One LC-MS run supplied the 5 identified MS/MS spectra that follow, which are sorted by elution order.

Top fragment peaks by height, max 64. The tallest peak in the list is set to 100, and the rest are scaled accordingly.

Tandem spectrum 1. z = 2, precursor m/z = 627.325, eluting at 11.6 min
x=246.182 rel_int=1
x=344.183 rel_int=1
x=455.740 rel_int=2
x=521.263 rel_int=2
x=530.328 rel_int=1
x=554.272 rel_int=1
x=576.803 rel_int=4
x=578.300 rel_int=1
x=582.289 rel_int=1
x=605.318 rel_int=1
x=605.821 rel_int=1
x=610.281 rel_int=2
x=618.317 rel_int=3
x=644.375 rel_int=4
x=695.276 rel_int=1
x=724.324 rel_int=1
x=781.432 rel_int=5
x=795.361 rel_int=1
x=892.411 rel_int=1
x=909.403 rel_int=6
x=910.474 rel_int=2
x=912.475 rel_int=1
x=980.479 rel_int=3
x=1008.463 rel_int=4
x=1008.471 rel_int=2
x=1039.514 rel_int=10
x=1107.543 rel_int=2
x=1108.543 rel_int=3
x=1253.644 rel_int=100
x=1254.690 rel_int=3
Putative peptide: TLEEHNANVVK 0.99
Theoretical neutral mass: 1252.6412 Da | Explained intensity: 91% | Cleavages seen: 10 of 10 | Neutral mass: 1252.635 Da
Fragment ions:
x=246.182 rel_int=1 label=y2+
x=344.183 rel_int=1 label=b3+
x=455.740 rel_int=2 label=y8++
x=521.263 rel_int=2 label=n/a
x=530.328 rel_int=1 label=y5+
x=554.272 rel_int=1 label=b10++
x=576.803 rel_int=4 label=y10++
x=578.300 rel_int=1 label=n/a
x=582.289 rel_int=1 label=a5+
x=605.318 rel_int=1 label=n/a
x=605.821 rel_int=1 label=n/a
x=610.281 rel_int=2 label=b5+
x=618.317 rel_int=3 label=p-H2O++
x=644.375 rel_int=4 label=y6+
x=695.276 rel_int=1 label=n/a
x=724.324 rel_int=1 label=b6+
x=781.432 rel_int=5 label=y7+
x=795.361 rel_int=1 label=b7+
x=892.411 rel_int=1 label=n/a
x=909.403 rel_int=6 label=b8+
x=910.474 rel_int=2 label=y8+
x=912.475 rel_int=1 label=n/a
x=980.479 rel_int=3 label=a9+
x=1008.463 rel_int=4 label=n/a
x=1008.471 rel_int=2 label=b9+
x=1039.514 rel_int=10 label=y9+
x=1107.543 rel_int=2 label=b10+
x=1108.543 rel_int=3 label=b10+ isotope
x=1253.644 rel_int=100 label=p+
x=1254.690 rel_int=3 label=n/a

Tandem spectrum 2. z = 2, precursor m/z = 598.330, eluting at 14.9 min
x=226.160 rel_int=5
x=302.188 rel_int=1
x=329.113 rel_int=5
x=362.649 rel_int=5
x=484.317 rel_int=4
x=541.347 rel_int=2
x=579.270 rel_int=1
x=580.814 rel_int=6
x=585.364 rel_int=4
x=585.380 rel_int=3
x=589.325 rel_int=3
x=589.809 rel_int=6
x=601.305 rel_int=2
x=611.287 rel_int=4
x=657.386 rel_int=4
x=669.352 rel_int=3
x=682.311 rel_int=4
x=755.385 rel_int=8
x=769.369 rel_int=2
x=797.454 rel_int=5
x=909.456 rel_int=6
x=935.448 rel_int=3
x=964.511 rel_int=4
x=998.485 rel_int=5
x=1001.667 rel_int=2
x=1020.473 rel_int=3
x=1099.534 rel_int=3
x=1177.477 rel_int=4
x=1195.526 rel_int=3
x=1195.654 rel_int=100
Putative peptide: QNRPDTPVLR 0.90
Theoretical neutral mass: 1194.6469 Da | Explained intensity: 60% | Cleavages seen: 3 of 9 | Neutral mass: 1194.645 Da
Fragment ions:
x=226.160 rel_int=5 label=n/a
x=302.188 rel_int=1 label=n/a
x=329.113 rel_int=5 label=n/a
x=362.649 rel_int=5 label=n/a
x=484.317 rel_int=4 label=y4+
x=541.347 rel_int=2 label=n/a
x=579.270 rel_int=1 label=n/a
x=580.814 rel_int=6 label=n/a
x=585.364 rel_int=4 label=y5+
x=585.380 rel_int=3 label=n/a
x=589.325 rel_int=3 label=p-H2O++
x=589.809 rel_int=6 label=p-NH3++
x=601.305 rel_int=2 label=n/a
x=611.287 rel_int=4 label=b5+
x=657.386 rel_int=4 label=n/a
x=669.352 rel_int=3 label=n/a
x=682.311 rel_int=4 label=n/a
x=755.385 rel_int=8 label=n/a
x=769.369 rel_int=2 label=n/a
x=797.454 rel_int=5 label=y7+
x=909.456 rel_int=6 label=n/a
x=935.448 rel_int=3 label=n/a
x=964.511 rel_int=4 label=n/a
x=998.485 rel_int=5 label=n/a
x=1001.667 rel_int=2 label=n/a
x=1020.473 rel_int=3 label=n/a
x=1099.534 rel_int=3 label=n/a
x=1177.477 rel_int=4 label=n/a
x=1195.526 rel_int=3 label=n/a
x=1195.654 rel_int=100 label=p+

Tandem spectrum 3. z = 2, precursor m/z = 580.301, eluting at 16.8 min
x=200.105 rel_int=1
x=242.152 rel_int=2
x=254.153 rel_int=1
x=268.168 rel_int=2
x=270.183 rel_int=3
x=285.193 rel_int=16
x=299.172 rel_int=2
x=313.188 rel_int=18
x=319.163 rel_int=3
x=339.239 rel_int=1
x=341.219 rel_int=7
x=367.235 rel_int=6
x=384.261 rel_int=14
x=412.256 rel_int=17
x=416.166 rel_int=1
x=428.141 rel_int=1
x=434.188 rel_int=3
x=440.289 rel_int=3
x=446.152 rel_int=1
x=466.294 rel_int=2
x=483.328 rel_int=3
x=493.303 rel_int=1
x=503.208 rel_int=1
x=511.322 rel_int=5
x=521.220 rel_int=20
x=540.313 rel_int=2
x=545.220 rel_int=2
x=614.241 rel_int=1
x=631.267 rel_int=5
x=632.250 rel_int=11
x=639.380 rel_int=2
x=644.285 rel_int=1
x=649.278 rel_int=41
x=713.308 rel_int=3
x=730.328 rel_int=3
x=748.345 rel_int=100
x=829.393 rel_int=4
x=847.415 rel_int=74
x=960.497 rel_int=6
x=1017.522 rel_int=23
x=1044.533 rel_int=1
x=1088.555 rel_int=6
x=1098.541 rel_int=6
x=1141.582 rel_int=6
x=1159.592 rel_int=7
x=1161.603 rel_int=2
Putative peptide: AAGLVVQSDDGK 0.99
Theoretical neutral mass: 1158.5881 Da | Explained intensity: 90% | Cleavages seen: 9 of 11 | Neutral mass: 1158.587 Da
Fragment ions:
x=200.105 rel_int=1 label=b3+
x=242.152 rel_int=2 label=n/a
x=254.153 rel_int=1 label=n/a
x=268.168 rel_int=2 label=n/a
x=270.183 rel_int=3 label=internal-GLV
x=285.193 rel_int=16 label=a4+
x=299.172 rel_int=2 label=n/a
x=313.188 rel_int=18 label=b4+
x=319.163 rel_int=3 label=y3+
x=339.239 rel_int=1 label=n/a
x=341.219 rel_int=7 label=internal-AGLV
x=367.235 rel_int=6 label=n/a
x=384.261 rel_int=14 label=a5+
x=412.256 rel_int=17 label=b5+
x=416.166 rel_int=1 label=n/a
x=428.141 rel_int=1 label=n/a
x=434.188 rel_int=3 label=y4+
x=440.289 rel_int=3 label=internal-LVVQ
x=446.152 rel_int=1 label=internal-QSDD
x=466.294 rel_int=2 label=n/a
x=483.328 rel_int=3 label=a6+
x=493.303 rel_int=1 label=n/a
x=503.208 rel_int=1 label=y5-H2O+
x=511.322 rel_int=5 label=b6+
x=521.220 rel_int=20 label=y5+
x=540.313 rel_int=2 label=n/a
x=545.220 rel_int=2 label=n/a
x=614.241 rel_int=1 label=n/a
x=631.267 rel_int=5 label=y6-H2O+
x=632.250 rel_int=11 label=y6-NH3+
x=639.380 rel_int=2 label=b7+
x=644.285 rel_int=1 label=n/a
x=649.278 rel_int=41 label=y6+
x=713.308 rel_int=3 label=n/a
x=730.328 rel_int=3 label=y7-H2O+
x=748.345 rel_int=100 label=y7+
x=829.393 rel_int=4 label=n/a
x=847.415 rel_int=74 label=y8+
x=960.497 rel_int=6 label=y9+
x=1017.522 rel_int=23 label=y10+
x=1044.533 rel_int=1 label=n/a
x=1088.555 rel_int=6 label=y11+
x=1098.541 rel_int=6 label=n/a
x=1141.582 rel_int=6 label=n/a
x=1159.592 rel_int=7 label=p+
x=1161.603 rel_int=2 label=n/a

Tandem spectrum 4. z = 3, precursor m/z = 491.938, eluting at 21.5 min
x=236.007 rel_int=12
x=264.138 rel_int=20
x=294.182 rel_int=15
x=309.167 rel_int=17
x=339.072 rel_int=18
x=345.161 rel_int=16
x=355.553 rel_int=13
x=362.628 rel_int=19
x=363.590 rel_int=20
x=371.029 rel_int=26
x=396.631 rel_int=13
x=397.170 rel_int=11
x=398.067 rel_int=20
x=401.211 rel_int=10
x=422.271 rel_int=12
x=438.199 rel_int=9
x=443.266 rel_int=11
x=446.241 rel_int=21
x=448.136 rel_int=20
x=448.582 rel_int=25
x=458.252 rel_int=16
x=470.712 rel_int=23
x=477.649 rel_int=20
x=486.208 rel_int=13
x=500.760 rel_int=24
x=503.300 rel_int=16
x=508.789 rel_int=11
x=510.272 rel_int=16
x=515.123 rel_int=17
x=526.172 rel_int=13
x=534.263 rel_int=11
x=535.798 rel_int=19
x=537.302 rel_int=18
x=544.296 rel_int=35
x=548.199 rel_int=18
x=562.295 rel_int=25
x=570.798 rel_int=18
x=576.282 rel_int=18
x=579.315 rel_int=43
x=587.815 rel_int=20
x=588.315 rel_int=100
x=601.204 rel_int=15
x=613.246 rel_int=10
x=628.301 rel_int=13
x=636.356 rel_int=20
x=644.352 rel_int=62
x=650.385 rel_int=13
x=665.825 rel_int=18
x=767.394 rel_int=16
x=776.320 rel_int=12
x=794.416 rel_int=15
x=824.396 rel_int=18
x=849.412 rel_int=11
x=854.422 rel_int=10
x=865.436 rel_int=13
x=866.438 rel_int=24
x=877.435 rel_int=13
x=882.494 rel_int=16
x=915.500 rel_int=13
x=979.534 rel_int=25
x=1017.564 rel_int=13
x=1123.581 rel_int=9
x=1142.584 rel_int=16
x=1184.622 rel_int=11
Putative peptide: SVISATHQIDKFK 0.99
Theoretical neutral mass: 1472.7987 Da | Explained intensity: 18% | Cleavages seen: 9 of 12 | Neutral mass: 1472.792 Da
Fragment ions:
x=236.007 rel_int=12 label=n/a
x=264.138 rel_int=20 label=n/a
x=294.182 rel_int=15 label=y2+
x=309.167 rel_int=17 label=n/a
x=339.072 rel_int=18 label=n/a
x=345.161 rel_int=16 label=n/a
x=355.553 rel_int=13 label=n/a
x=362.628 rel_int=19 label=n/a
x=363.590 rel_int=20 label=n/a
x=371.029 rel_int=26 label=n/a
x=396.631 rel_int=13 label=n/a
x=397.170 rel_int=11 label=n/a
x=398.067 rel_int=20 label=n/a
x=401.211 rel_int=10 label=n/a
x=422.271 rel_int=12 label=y3+
x=438.199 rel_int=9 label=n/a
x=443.266 rel_int=11 label=n/a
x=446.241 rel_int=21 label=n/a
x=448.136 rel_int=20 label=n/a
x=448.582 rel_int=25 label=n/a
x=458.252 rel_int=16 label=b5+
x=470.712 rel_int=23 label=n/a
x=477.649 rel_int=20 label=n/a
x=486.208 rel_int=13 label=n/a
x=500.760 rel_int=24 label=n/a
x=503.300 rel_int=16 label=n/a
x=508.789 rel_int=11 label=y8++
x=510.272 rel_int=16 label=n/a
x=515.123 rel_int=17 label=n/a
x=526.172 rel_int=13 label=n/a
x=534.263 rel_int=11 label=n/a
x=535.798 rel_int=19 label=n/a
x=537.302 rel_int=18 label=y4+
x=544.296 rel_int=35 label=y9++
x=548.199 rel_int=18 label=n/a
x=562.295 rel_int=25 label=n/a
x=570.798 rel_int=18 label=n/a
x=576.282 rel_int=18 label=n/a
x=579.315 rel_int=43 label=n/a
x=587.815 rel_int=20 label=y10++
x=588.315 rel_int=100 label=n/a
x=601.204 rel_int=15 label=n/a
x=613.246 rel_int=10 label=n/a
x=628.301 rel_int=13 label=n/a
x=636.356 rel_int=20 label=n/a
x=644.352 rel_int=62 label=y11++
x=650.385 rel_int=13 label=y5+
x=665.825 rel_int=18 label=n/a
x=767.394 rel_int=16 label=n/a
x=776.320 rel_int=12 label=n/a
x=794.416 rel_int=15 label=n/a
x=824.396 rel_int=18 label=n/a
x=849.412 rel_int=11 label=n/a
x=854.422 rel_int=10 label=n/a
x=865.436 rel_int=13 label=n/a
x=866.438 rel_int=24 label=n/a
x=877.435 rel_int=13 label=n/a
x=882.494 rel_int=16 label=n/a
x=915.500 rel_int=13 label=y7+
x=979.534 rel_int=25 label=n/a
x=1017.564 rel_int=13 label=n/a
x=1123.581 rel_int=9 label=n/a
x=1142.584 rel_int=16 label=n/a
x=1184.622 rel_int=11 label=n/a

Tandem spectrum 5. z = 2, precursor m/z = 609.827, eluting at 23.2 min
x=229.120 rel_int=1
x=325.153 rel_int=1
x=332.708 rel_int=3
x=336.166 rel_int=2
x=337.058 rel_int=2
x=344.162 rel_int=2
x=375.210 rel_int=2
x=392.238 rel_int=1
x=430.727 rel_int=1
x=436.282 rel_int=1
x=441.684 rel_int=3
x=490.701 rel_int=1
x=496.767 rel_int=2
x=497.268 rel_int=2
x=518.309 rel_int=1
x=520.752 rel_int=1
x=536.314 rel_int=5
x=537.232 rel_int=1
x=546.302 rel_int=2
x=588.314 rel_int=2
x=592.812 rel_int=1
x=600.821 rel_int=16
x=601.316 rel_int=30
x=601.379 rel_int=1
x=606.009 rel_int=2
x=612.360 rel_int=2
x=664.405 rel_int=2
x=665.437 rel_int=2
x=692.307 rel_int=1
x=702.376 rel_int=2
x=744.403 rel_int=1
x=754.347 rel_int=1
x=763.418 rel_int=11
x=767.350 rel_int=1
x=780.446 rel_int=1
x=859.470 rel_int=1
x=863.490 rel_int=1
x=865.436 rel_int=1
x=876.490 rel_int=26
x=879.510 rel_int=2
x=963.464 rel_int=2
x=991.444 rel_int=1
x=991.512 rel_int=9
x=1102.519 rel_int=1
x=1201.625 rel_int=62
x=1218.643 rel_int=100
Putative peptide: QVDPDKTLFR 0.90
Theoretical neutral mass: 1217.6404 Da | Explained intensity: 51% | Cleavages seen: 4 of 9 | Neutral mass: 1217.639 Da
Fragment ions:
x=229.120 rel_int=1 label=n/a
x=325.153 rel_int=1 label=n/a
x=332.708 rel_int=3 label=y5++
x=336.166 rel_int=2 label=n/a
x=337.058 rel_int=2 label=n/a
x=344.162 rel_int=2 label=n/a
x=375.210 rel_int=2 label=n/a
x=392.238 rel_int=1 label=n/a
x=430.727 rel_int=1 label=n/a
x=436.282 rel_int=1 label=n/a
x=441.684 rel_int=3 label=n/a
x=490.701 rel_int=1 label=n/a
x=496.767 rel_int=2 label=n/a
x=497.268 rel_int=2 label=n/a
x=518.309 rel_int=1 label=y4-H2O+
x=520.752 rel_int=1 label=n/a
x=536.314 rel_int=5 label=y4+
x=537.232 rel_int=1 label=n/a
x=546.302 rel_int=2 label=n/a
x=588.314 rel_int=2 label=n/a
x=592.812 rel_int=1 label=n/a
x=600.821 rel_int=16 label=p-H2O++
x=601.316 rel_int=30 label=n/a
x=601.379 rel_int=1 label=n/a
x=606.009 rel_int=2 label=n/a
x=612.360 rel_int=2 label=n/a
x=664.405 rel_int=2 label=y5+
x=665.437 rel_int=2 label=n/a
x=692.307 rel_int=1 label=n/a
x=702.376 rel_int=2 label=internal-PDKTLF
x=744.403 rel_int=1 label=n/a
x=754.347 rel_int=1 label=n/a
x=763.418 rel_int=11 label=n/a
x=767.350 rel_int=1 label=b7-NH3+
x=780.446 rel_int=1 label=n/a
x=859.470 rel_int=1 label=n/a
x=863.490 rel_int=1 label=n/a
x=865.436 rel_int=1 label=n/a
x=876.490 rel_int=26 label=y7+
x=879.510 rel_int=2 label=n/a
x=963.464 rel_int=2 label=n/a
x=991.444 rel_int=1 label=n/a
x=991.512 rel_int=9 label=y8+
x=1102.519 rel_int=1 label=n/a
x=1201.625 rel_int=62 label=n/a
x=1218.643 rel_int=100 label=p+

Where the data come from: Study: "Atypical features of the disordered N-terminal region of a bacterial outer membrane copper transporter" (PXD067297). Sample from Caulobacter vibrioides NA1000. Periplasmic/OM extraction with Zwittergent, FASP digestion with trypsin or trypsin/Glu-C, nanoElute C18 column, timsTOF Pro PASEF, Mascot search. Conditions of this sample: strain: NA1000; medium: PYE. Proteins were cut into peptides with trypsin. These spectra were measured on timsTOF Pro.